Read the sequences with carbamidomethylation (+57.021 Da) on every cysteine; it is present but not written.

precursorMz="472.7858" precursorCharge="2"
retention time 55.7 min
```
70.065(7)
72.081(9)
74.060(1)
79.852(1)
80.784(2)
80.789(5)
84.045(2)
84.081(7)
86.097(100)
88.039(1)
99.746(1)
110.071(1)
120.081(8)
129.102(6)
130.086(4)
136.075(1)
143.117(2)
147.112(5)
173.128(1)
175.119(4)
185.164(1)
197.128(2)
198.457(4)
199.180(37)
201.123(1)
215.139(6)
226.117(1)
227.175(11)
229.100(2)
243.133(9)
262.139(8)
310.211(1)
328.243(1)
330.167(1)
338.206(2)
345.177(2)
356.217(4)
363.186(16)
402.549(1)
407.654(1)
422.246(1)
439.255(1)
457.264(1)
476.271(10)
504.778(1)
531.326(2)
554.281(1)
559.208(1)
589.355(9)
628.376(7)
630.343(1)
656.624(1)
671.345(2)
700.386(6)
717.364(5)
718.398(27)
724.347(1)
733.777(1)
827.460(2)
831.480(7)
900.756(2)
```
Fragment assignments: 86.097: immonium L/I | 199.180: a2 | 718.398: y6 | 363.186: y3 | 227.175: b2 | 476.271: y4 | 243.133: LE internal | 589.355: y5 | 262.139: y2 | 831.480: y7 | 84.081: immonium K-NH3 | 215.139: LT internal | 129.102: y1-H2O | 700.386: y6-H2O | 147.112: y1 | 356.217: b3 | 130.086: y1-NH3 | 197.128: LT-H2O internal | 84.045: immonium E-H2O | 338.206: b3-H2O | 345.177: y3-H2O | 88.039: immonium D | 330.167: LTD internal | 457.264: ELLT internal | 74.060: immonium T
Proposed peptides: {"LLELLTDK": 0.99}
Error: -2.1 ppm; Share of listed intensity explained: 76%; From protein: LTD domain-containing protein (A0A5K4FB57); Location: 354-361; Measured neutral mass: 943.557 Da

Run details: Sample: Schistosoma mansoni. Recorded for this sample: material: esophageal fragment of adult worm; time: adult, 45 days after mouse infection. The digest was prepared with trypsin. The measurements were made on Q Exactive HF.